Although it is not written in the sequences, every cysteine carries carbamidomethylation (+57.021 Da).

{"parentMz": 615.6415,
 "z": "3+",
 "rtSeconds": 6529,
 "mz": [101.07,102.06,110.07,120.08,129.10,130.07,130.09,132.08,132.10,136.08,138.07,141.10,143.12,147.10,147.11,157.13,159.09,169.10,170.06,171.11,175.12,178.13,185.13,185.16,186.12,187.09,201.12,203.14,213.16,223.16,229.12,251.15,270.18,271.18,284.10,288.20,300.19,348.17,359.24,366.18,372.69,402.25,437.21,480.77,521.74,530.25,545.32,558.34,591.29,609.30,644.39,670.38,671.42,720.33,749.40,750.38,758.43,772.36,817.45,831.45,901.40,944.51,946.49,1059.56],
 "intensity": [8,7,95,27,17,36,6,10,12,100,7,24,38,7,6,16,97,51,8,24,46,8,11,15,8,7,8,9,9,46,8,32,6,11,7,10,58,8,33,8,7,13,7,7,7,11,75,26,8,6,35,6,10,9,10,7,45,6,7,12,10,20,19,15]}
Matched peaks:
mz,ion
136.08,Imm-Y
159.09,Imm-W
110.07,Imm-H
545.32,y4
175.12,y1
223.16,a2
758.43,y6
644.39,y5
359.24,y3
251.15,b2
944.51,y7
157.13,int AL-CO
271.18,y2-NH3
185.13,int AL
288.20,y2
901.40,b7
348.17,b3-H2O
366.18,b3
591.29,b5-H2O
229.12,int ID
201.12,int ID-CO
102.06,Imm-E
609.30,b5
772.36,b6
Proposed peptide: HIDKDYEWNVWALR - 0.99
Molecular formula: C86H121N23O23 | Backbone bonds with an ion: 11 of 13 | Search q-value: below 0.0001 | Protein: Cilia- and flagella-associated protein 206 (CHLRE_04g230340v5, A0A2K3DUY6) | Protein positions: 595-608 | Species: Chlamydomonas reinhardtii

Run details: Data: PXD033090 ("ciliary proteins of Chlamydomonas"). Organism: Chlamydomonas reinhardtii. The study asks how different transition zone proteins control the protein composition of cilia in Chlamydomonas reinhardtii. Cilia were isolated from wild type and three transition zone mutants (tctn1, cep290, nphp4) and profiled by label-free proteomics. Sample conditions: strain: 21gr (CC-1690, mt+); genotype: wild type; material: cilia. Proteolysis: trypsin. Instrument: Q Exactive HF, HCD.